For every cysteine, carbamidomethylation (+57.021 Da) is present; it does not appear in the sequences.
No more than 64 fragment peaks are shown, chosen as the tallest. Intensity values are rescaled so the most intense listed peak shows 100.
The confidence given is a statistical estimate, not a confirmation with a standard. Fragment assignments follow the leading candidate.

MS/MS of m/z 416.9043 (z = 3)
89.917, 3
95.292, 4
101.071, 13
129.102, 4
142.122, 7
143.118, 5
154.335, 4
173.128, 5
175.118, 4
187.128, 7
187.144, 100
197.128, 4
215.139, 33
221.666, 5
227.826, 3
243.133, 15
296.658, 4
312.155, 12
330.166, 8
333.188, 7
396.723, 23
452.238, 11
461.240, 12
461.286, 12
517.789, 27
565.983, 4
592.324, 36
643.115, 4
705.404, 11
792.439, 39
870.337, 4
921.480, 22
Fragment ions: 175.118 -> y1, 333.188 -> y3, 461.286 -> y4, 592.324 -> y5, 705.404 -> y6, 792.439 -> y7, 396.723 -> y7²⁺, 921.480 -> y8, 461.240 -> y8²⁺, 517.789 -> y9²⁺, 215.139 -> b2, 452.238 -> y8-H2O²⁺, 197.128 -> b2-H2O, 187.144 -> a2, 243.133 -> int. IE, 312.155 -> int. IES-H2O, 330.166 -> int. IES
First choice: TIIESIMKTGR, probability 99%
PTMs: none; Calculated monoisotopic mass: 1247.6908 Da; Bonds covered: 8 of 10; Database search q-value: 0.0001; Protein match: Pyruvate dehydrogenase E1 component subunit beta (C3747_20g79, A0A2V2XA32); Organism: Trypanosoma cruzi; Stretches of unproven order: T1-I2, T9-G10

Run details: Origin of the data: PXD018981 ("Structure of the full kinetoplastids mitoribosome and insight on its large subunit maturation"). Species in the dataset: Leishmania tarentolae and Trypanosoma cruzi cruzi. The digest was prepared with trypsin. These spectra were measured on Q Exactive.